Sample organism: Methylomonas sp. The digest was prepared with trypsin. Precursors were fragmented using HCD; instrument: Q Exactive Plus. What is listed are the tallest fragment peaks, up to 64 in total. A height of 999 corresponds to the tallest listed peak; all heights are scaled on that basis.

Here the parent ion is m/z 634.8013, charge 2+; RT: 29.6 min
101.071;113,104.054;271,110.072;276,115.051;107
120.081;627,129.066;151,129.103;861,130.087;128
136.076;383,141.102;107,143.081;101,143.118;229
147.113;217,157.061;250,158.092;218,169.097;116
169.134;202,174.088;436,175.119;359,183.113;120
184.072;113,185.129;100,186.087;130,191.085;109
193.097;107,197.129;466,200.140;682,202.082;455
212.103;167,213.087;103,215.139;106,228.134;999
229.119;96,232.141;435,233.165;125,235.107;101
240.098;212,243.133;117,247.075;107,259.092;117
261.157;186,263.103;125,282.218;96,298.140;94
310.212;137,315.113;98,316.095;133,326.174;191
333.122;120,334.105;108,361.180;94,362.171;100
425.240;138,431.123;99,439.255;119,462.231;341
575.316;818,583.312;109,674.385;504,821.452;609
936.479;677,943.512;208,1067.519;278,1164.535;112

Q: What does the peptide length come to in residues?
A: 11 residues in total.

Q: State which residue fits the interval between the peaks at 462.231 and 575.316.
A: Taking the difference yields 113.085, in agreement with leucine or isoleucine (L/I), residue mass 113.084.

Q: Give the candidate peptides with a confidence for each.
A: NSMDFVLTEGR
Match probability: 99%

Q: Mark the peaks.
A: 104.05 immonium M, 120.08 immonium F, 158.09 y1-NH3, 174.09 a2, 175.12 y1, 184.07 b2-H2O, 197.13 internal LT-H2O, 202.08 b2, 215.14 internal LT, 232.14 y2, 235.11 internal DF-CO, 247.08 internal MD, 263.10 internal DF, 315.11 b3-H2O, 316.10 b3-NH3, 333.12 b3, 334.11 internal SMD, 361.18 y3, 362.17 internal DFV, 431.12 b4-NH3, 462.23 y4, 575.32 y5, 674.39 y6, 821.45 y7, 936.48 y8, 1067.52 y9